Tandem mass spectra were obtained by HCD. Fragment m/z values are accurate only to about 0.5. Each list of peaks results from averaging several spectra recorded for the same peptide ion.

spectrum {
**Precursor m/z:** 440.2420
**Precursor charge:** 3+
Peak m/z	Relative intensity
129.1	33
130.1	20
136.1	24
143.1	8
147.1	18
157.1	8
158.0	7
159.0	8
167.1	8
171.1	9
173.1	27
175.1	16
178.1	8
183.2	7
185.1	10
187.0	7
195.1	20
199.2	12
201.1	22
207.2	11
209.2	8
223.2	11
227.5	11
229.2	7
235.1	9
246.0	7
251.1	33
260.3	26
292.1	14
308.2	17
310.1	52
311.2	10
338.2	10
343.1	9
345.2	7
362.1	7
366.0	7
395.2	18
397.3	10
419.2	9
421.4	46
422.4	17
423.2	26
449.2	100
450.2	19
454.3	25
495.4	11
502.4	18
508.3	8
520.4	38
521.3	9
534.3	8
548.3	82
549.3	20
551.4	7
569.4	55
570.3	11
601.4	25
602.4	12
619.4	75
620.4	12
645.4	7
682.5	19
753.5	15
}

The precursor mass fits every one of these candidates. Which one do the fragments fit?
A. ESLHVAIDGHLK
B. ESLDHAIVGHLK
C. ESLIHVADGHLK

Answer: A
The matched b and y ions number 11 for A, 9 for B and 9 for C.

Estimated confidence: very high, 99%
Fragment annotation: 129.1 y1-H2O, 147.1 y1, 199.2 b2-H2O or y3 2+, 260.3 y2, 397.3 y3, 449.2 b4-H2O, 450.2 b4-H2O isotope, 454.3 y4, 495.4 y9 2+, 548.3 b5-H2O, 549.3 b5-H2O isotope, 551.4 y5-H2O, 569.4 y5, 570.3 y5 isotope, 619.4 b6-H2O, 620.4 b6-H2O isotope, 682.5 y6, 753.5 y7